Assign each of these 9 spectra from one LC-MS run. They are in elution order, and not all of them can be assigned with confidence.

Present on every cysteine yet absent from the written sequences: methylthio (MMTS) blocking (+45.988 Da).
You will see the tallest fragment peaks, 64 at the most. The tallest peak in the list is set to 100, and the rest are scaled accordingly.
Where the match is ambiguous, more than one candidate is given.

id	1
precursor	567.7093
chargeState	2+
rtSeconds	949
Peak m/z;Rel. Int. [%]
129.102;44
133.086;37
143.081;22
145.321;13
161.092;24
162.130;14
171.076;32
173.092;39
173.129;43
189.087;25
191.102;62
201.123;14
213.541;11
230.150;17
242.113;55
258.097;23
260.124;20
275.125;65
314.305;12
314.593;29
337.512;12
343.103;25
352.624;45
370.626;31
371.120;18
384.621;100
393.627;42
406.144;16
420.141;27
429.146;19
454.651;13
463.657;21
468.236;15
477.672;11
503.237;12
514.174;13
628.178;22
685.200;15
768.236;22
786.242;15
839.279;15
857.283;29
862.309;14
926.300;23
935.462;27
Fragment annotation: no assignments
Suggested sequence: unidentified

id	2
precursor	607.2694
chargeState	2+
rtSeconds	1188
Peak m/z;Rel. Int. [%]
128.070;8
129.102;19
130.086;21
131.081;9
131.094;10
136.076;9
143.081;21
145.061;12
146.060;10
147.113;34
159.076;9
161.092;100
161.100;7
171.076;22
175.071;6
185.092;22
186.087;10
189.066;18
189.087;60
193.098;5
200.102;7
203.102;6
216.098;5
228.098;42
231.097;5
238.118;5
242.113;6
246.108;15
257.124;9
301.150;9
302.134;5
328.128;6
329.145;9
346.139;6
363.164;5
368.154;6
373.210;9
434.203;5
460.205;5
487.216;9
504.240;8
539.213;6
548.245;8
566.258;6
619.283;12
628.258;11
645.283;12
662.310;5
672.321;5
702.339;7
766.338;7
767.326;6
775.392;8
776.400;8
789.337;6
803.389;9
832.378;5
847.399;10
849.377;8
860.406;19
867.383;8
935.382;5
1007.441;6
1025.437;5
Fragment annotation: no assignments
Suggested sequence: no peptide assigned

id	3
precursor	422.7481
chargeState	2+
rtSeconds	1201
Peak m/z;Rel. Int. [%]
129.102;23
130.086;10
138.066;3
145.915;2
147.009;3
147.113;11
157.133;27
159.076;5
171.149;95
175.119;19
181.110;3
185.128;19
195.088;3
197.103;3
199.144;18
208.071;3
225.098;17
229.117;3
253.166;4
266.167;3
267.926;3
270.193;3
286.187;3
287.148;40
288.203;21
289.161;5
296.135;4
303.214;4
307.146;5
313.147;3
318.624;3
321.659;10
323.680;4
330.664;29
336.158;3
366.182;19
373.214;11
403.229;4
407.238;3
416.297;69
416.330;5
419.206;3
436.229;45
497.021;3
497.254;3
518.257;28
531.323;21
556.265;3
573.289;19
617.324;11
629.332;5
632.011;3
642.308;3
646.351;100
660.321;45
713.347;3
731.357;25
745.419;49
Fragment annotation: {"147.113": "y_1 +K", "303.214": "y_2 +R", "416.297": "y_3 +L", "531.323": "y_4 +D", "266.167": "y_4^2", "646.351": "y_5 +D", "323.680": "y_5^2", "745.419": "y_6 +V", "373.214": "y_6^2", "199.144": "b_2 +VV", "129.102": "y_1-18", "130.086": "y_1-17", "286.187": "y_2-17", "171.149": "a_2", "229.117": "internal-DL", "270.193": "internal-LR"}
Suggested sequence: VVDDLRK (highly likely, 95%)
Mods: none
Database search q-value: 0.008
Protein: Protein CASP (AXG93_2278s1520, A0A176WI88)

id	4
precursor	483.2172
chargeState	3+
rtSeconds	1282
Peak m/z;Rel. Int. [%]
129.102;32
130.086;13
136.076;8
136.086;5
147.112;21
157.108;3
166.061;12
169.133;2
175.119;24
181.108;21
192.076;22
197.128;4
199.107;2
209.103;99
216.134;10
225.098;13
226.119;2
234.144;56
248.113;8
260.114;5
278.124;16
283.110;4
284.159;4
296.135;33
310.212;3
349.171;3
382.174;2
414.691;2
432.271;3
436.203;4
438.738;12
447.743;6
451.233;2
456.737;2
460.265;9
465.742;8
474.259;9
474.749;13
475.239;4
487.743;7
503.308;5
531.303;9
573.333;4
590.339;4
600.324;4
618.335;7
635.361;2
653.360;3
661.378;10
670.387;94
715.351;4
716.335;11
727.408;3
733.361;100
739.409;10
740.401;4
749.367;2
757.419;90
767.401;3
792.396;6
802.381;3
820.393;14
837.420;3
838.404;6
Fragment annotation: no assignments
Suggested sequence: unidentified

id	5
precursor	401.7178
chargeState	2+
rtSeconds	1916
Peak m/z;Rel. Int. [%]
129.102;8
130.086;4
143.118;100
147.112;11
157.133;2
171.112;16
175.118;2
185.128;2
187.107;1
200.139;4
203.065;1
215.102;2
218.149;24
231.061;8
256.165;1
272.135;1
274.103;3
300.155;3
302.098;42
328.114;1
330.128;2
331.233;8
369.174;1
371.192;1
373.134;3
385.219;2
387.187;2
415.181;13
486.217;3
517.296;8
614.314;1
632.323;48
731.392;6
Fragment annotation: {"147.112": "y_1 +K", "218.149": "y_2 +A", "331.233": "y_3 +L", "517.296": "y_5 +DA", "632.323": "y_6 +D", "731.392": "y_7 +V", "171.112": "b_2 +AV", "129.102": "y_1-18", "130.086": "y_1-17", "200.139": "y_2-18", "614.314": "y_6-18", "143.118": "a_2", "157.133": "internal-AL-28", "185.128": "internal-AL", "187.107": "internal-VD-28", "203.065": "internal-DD-28", "215.102": "internal-VD", "231.061": "internal-DD", "256.165": "internal-ALA", "300.155": "internal-DAL", "302.098": "internal-DDA", "330.128": "internal-VDD", "371.192": "internal-DALA", "415.181": "internal-DDAL"}
Suggested sequence: AVDDALAK (highly likely, 95%)
Mods: none
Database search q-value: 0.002
Protein: Pyruvate dehydrogenase E1 component subunit alpha (AXG93_2556s1140, A0A176VEE8)

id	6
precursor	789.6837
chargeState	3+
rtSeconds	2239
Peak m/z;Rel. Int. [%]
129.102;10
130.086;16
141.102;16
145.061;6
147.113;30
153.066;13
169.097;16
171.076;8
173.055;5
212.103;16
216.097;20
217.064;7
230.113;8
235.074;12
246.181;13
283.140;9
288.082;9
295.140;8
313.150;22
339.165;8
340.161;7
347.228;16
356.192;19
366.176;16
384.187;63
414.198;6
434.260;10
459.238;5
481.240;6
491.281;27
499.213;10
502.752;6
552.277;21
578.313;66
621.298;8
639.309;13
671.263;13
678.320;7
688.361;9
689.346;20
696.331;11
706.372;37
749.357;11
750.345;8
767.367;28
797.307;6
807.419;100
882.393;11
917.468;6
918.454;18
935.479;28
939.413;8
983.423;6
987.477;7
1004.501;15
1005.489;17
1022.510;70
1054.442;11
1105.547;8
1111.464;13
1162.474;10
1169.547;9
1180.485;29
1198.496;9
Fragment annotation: no assignments
Suggested sequence: unassigned

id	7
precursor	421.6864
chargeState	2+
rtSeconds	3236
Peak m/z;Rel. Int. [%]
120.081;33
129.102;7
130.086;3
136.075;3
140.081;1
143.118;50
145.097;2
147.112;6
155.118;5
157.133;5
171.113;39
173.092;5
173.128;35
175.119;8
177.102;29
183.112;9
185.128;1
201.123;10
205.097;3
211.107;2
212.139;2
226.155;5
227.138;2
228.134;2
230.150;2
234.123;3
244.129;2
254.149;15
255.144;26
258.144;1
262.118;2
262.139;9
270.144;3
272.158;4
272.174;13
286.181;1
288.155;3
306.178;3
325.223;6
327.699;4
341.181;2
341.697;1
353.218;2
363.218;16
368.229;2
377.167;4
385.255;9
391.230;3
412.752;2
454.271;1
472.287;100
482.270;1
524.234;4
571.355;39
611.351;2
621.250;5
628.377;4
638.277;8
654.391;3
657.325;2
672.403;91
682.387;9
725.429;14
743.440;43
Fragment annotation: {"147.112": "y_1 +K", "262.139": "y_2 +D", "377.167": "y_3 +D", "524.234": "y_4 +F", "638.277": "y_5 +N", "205.097": "b_2 +GF", "129.102": "y_1-18", "130.086": "y_1-17", "244.129": "y_2-18", "621.250": "y_5-17", "177.102": "a_2", "120.081": "immonium F"}
Suggested sequence: GFNFDDK (highly likely, 85%); or something else (less likely, 15%)
Mods: none
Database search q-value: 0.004
Protein: Phospholipid-transporting ATPase (AXG93_2278s1440, A0A176WGP7)
Further peaks fit a co-eluting peptide: VATVSLPR [z=2] - b_2 171.113, y_1 175.119, b_3 272.158, y_3 385.255, y_4 472.287, y_5 571.355, y_6 672.403, y_7 743.440

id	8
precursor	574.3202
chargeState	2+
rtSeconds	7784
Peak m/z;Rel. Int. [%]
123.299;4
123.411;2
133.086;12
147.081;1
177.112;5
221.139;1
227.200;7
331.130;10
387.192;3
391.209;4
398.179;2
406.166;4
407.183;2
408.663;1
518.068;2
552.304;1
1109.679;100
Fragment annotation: no assignments
Suggested sequence: not identified

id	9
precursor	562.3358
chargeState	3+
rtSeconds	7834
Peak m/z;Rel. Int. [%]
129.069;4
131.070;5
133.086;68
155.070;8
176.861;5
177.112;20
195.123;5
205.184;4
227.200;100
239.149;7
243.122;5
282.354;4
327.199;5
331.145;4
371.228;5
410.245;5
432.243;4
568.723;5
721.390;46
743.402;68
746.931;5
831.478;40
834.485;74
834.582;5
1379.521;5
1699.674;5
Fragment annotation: no assignments
Suggested sequence: not identified

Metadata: organism=Marchantia polymorpha. The digesting enzyme was trypsin. Measured on Orbitrap Exploris 480 (HCD).